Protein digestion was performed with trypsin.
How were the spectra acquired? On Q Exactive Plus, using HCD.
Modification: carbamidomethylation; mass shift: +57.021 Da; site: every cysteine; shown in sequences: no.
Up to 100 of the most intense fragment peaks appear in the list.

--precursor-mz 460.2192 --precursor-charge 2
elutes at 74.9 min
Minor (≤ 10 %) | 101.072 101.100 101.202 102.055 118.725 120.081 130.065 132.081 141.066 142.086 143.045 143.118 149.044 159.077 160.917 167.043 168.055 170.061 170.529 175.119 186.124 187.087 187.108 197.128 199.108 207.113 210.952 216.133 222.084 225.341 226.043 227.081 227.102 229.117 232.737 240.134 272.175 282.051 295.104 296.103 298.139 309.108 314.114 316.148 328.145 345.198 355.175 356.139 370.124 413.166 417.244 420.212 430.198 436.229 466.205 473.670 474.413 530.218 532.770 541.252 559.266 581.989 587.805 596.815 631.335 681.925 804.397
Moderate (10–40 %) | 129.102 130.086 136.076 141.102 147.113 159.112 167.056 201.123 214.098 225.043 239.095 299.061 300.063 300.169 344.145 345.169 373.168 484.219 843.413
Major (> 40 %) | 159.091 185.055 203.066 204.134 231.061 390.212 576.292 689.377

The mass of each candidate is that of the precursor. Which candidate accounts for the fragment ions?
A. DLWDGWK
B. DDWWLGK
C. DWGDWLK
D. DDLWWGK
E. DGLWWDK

Final answer: D, DDLWWGK. b and y ions with a match: 5 for A, 6 for B, 2 for C, 8 for D and 2 for E.

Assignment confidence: very high
Identified fragments: 390.212 = y3 | 576.292 = y4 | 204.134 = y2 | 159.091 = imm(W) | 231.061 = b2 | 203.066 = a2 | 689.377 = y5 | 129.102 = y1-H2O | 147.113 = y1 | 300.169 = int LW | 201.123 = int DL-CO | 130.086 = y1-NH3 | 345.169 = int WW-CO | 344.145 = b3 | 373.168 = int WW | 186.124 = y2-H2O | 272.175 = int LW-CO | 559.266 = y4-NH3 | 804.397 = y6 | 187.108 = y2-NH3 | 316.148 = a3 | 229.117 = int DL